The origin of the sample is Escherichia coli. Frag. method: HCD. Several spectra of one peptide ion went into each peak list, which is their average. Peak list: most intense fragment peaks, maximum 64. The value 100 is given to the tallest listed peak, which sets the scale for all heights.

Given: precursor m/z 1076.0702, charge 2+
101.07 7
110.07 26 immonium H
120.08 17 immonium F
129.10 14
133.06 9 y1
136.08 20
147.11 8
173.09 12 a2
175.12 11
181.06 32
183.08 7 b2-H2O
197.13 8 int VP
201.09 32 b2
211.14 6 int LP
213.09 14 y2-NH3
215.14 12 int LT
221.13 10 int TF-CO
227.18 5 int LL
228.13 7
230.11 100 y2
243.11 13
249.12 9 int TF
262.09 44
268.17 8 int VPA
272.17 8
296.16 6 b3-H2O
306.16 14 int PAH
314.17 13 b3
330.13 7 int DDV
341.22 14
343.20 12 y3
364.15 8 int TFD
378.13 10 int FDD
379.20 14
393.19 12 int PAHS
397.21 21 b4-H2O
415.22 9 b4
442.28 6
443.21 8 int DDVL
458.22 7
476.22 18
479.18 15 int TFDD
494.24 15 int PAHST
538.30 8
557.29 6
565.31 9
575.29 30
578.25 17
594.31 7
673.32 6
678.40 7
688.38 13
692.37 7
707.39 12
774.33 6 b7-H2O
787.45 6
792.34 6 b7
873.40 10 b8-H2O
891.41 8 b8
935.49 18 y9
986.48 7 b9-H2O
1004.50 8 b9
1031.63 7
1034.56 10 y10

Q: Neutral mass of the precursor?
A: It is 2150.126 Da, since (m/z − 1.00728) × 2 gives that value.

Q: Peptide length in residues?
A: Residues: 20.

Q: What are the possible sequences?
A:
1) EALTFDDVLLVPAHSTVLPN: confident, 99%

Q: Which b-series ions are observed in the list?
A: b2, b3, b4, b7, b8 and b9.

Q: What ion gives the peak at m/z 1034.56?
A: The ion at m/z 1034.56 is y10, corresponding to the last 10 residues (VPAHSTVLPN), charge 1+.

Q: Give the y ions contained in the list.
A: y1, y2, y3, y9 and y10.